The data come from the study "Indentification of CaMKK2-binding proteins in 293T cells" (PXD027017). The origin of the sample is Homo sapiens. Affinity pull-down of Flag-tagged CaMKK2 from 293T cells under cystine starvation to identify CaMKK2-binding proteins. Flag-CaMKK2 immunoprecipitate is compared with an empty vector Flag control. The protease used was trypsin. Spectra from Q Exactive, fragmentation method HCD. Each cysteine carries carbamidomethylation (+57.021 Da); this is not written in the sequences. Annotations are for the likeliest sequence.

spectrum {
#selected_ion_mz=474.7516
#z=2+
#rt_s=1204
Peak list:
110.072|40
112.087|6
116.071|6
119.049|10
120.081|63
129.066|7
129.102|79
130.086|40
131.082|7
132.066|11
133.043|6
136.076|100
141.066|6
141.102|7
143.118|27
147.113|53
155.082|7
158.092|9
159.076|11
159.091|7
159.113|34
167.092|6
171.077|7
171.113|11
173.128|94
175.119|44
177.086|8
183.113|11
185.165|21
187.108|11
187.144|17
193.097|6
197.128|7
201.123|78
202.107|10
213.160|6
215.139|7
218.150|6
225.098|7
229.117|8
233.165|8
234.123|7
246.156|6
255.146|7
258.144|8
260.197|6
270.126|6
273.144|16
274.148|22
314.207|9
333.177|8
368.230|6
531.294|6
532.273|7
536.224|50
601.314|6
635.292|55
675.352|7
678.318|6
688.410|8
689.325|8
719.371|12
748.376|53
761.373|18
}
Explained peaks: 112.087 -> immonium R-NH3, 133.043 -> immonium C(cam), 158.092 -> y1-NH3, 173.128 -> a2, 175.119 -> y1, 183.113 -> b2-H2O, 201.123 -> b2, 314.207 -> b3, 536.224 -> y4, 635.292 -> y5, 748.376 -> y6
Suggested sequence: SLLVCNSR
Chance of being right: 98%
Mods: only the fixed ones
Molecular formula: C38H69N13O13S
Theoretical neutral mass: 947.4859 Da
Precursor mass error: +2.9 ppm
Intensity explained: 33%
Source protein: Rhotekin (RTKN, Q9BST9)
Residues: 74-81
Species: Homo sapiens
Precursor neutral mass: 947.489 Da
Residues the ladder does not order: S1-L2, C5-S7